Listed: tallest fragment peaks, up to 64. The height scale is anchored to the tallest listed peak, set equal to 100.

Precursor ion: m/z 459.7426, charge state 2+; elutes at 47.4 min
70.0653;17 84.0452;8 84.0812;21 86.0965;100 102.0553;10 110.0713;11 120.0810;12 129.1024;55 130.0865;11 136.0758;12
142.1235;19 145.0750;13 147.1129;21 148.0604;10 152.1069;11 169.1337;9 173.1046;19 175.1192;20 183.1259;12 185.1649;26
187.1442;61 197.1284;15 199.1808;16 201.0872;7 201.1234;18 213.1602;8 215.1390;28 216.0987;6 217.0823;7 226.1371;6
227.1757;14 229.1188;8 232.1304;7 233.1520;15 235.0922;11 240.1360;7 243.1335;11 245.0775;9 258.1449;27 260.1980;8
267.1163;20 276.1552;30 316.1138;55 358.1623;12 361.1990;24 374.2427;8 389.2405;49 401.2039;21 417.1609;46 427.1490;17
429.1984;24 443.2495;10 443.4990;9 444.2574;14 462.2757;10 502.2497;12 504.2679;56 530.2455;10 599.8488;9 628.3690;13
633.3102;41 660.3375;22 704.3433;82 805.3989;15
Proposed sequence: LTAEDIEK, probability 99%
PTMs: none
Calculated monoisotopic mass: 917.4706 Da
Precursor error: +0.1 ppm
Share of listed intensity explained: 65%
Backbone bonds with an ion: 7 of 7
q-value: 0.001
Species: Mus musculus
Observed mass: 917.471 Da
Cleavage: one end was not made by the enzyme
Order not fixed by the main ion series: none
Ion assignments:
70.0653;17[?] 84.0452;8[immonium E-H2O] 84.0812;21[immonium K-NH3] 86.0965;100[immonium L/I] 102.0553;10[immonium E] 110.0713;11[?] 120.0810;12[?] 129.1024;55[y1-H2O] 130.0865;11[y1-NH3] 136.0758;12[?]
142.1235;19[?] 145.0750;13[?] 147.1129;21[y1] 148.0604;10[?] 152.1069;11[?] 169.1337;9[?] 173.1046;19[?] 175.1192;20[?] 183.1259;12[?] 185.1649;26[?]
187.1442;61[a2] 197.1284;15[b2-H2O] 199.1808;16[?] 201.0872;7[int(AE)] 201.1234;18[int(DI-CO)] 213.1602;8[?] 215.1390;28[b2] 216.0987;6[?] 217.0823;7[int(ED-CO)] 226.1371;6[?]
227.1757;14[?] 229.1188;8[int(DI)] 232.1304;7[?] 233.1520;15[?] 235.0922;11[?] 240.1360;7[?] 243.1335;11[int(IE)] 245.0775;9[int(ED)] 258.1449;27[y2-H2O] 260.1980;8[?]
267.1163;20[?] 276.1552;30[y2] 316.1138;55[int(AED)] 358.1623;12[int(EDI)] 361.1990;24[?] 374.2427;8[?] 389.2405;49[y3] 401.2039;21[?] 417.1609;46[int(TAED)] 427.1490;17[?]
429.1984;24[int(AEDI)] 443.2495;10[?] 443.4990;9[?] 444.2574;14[?] 462.2757;10[?] 502.2497;12[a5] 504.2679;56[y4] 530.2455;10[b5] 599.8488;9[?] 628.3690;13[?]
633.3102;41[y5] 660.3375;22[?] 704.3433;82[y6] 805.3989;15[y7]

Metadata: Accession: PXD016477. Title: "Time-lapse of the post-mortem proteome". Species sampled: Mus musculus. Recorded for this sample: strain: CBB6F1; material: mandible (dentary); genotype: wild type; treatment: post-mortem at 21 °C; time: 24 h post-mortem. Proteins were digested with trypsin. The spectra were recorded on Q Exactive.